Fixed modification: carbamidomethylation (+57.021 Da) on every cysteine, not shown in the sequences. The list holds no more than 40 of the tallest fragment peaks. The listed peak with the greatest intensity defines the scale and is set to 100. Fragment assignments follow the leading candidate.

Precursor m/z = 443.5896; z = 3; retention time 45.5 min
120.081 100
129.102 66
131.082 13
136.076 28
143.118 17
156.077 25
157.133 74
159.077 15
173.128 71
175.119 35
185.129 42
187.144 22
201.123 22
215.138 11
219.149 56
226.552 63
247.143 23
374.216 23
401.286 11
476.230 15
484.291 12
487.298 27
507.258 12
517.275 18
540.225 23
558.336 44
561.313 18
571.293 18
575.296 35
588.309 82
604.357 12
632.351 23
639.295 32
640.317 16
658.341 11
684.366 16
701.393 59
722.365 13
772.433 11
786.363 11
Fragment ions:
- y1+, 175.12
- y3+, 374.22
- y4+, 487.30
- y5+, 558.34
- b6+, 658.34
Sequences that fit:
  KAEELSLALQAR | fairly confident, 90%
Mods: none
Elemental formula: C57H101N17O19
Share of listed intensity explained: 12%
Cleavages seen: 5 of 11
From protein: ABC-type cobalt transport system, permease component CbiQ (Ferpe_0316, H9UAB4)
Protein positions: 196-207
Precursor neutral mass: 1327.747 Da

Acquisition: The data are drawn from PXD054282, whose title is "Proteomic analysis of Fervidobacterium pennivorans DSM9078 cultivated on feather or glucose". The sample was obtained from Fervidobacterium pennivorans DSM 9078. Sample conditions: strain: DSM 9078; genome: CP003260. Enzyme used for proteolysis: trypsin. Spectra from Orbitrap Exploris 480.